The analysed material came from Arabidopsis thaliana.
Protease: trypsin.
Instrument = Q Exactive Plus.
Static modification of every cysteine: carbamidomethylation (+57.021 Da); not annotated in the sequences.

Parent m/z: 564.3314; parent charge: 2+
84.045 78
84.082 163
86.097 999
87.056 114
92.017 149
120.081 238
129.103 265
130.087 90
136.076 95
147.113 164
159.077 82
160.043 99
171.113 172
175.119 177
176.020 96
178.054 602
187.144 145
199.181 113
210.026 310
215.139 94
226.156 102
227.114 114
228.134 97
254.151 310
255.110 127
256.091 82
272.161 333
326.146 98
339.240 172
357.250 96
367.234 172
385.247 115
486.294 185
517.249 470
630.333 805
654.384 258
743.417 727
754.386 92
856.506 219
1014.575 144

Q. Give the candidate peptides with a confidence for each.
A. LGTLLINNNR (confidence 0.99)

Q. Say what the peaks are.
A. 86.097 = Imm-L/I; 87.056 = Imm-N; 159.077 = internal GT; 171.113 = b2; 175.119 = y1; 187.144 = internal TL-CO; 215.139 = internal TL; 228.134 = internal IN; 254.151 = b3-H2O; 272.161 = b3; 357.250 = a4; 367.234 = b4-H2O; 385.247 = b4; 517.249 = y4; 630.333 = y5; 743.417 = y6; 856.506 = y7; 1014.575 = y9

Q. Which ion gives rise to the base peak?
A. At m/z 86.097 the ion is Imm-L/I, which denotes the immonium ion of leucine or isoleucine.

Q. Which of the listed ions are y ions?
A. y1, y4, y5, y6, y7 and y9.